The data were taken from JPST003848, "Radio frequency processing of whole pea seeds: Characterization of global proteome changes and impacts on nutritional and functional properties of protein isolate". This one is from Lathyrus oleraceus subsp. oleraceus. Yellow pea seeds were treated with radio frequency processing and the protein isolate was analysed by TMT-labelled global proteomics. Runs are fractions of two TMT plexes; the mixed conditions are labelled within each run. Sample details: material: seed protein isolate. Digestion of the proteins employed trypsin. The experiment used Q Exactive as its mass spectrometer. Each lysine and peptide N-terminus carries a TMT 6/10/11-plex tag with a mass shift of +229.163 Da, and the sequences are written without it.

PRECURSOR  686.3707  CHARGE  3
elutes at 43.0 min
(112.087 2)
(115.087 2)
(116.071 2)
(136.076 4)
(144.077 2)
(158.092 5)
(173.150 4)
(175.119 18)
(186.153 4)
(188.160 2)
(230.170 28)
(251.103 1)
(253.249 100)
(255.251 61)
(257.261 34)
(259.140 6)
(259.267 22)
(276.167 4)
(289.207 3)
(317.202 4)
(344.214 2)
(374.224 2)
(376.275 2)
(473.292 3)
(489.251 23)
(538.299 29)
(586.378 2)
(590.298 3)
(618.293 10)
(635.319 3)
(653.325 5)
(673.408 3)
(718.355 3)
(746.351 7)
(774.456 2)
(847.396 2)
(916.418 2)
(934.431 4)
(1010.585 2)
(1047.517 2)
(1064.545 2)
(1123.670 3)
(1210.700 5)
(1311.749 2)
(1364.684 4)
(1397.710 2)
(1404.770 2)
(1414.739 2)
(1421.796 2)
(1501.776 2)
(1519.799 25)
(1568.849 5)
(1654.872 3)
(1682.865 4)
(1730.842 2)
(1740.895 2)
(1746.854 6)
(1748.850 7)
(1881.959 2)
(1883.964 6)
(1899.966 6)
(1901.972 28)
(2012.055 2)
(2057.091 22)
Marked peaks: 112.087 R-NH3 immonium; 136.076 Y immonium; 158.092 y1-NH3; 175.119 y1; 230.170 whole tag; 259.140 y2-NH3; 276.167 y2; 289.207 a1; 317.202 b1; 374.224 b2; 489.251 b3; 538.299 y4; 586.378 int(LKD); 590.298 a4; 618.293 b4; 635.319 y5-H2O; 653.325 y5; 673.408 int(SLKD); 718.355 a5; 746.351 b5; 847.396 b6; 916.418 b7-H2O; 934.431 b7; 1010.585 y6; 1047.517 b8; 1123.670 y7; 1210.700 y8; 1311.749 y9; 1404.770 b9; 1421.796 y10-H2O; 1519.799 b10; 1568.849 y11; 1654.872 a11; 1682.865 b11; 1740.895 y13; 2057.091 precursor
Hits:
#1 SGDEQTSLKDYVTR - 99%
Modified residues: only the fixed ones
Molecular formula: C82[13C]8H147N21[15N]2O31
Precursor mass error: +2.9 ppm
Bonds covered: 13 of 13
Protein: Histidine kinase/HSP90-like ATPase domain-containing protein (KIW84_054678, A0A9D5AIS4)
Position in protein: 441-454
Precursor neutral mass: 2056.090 Da
Order not shown by the fragments: none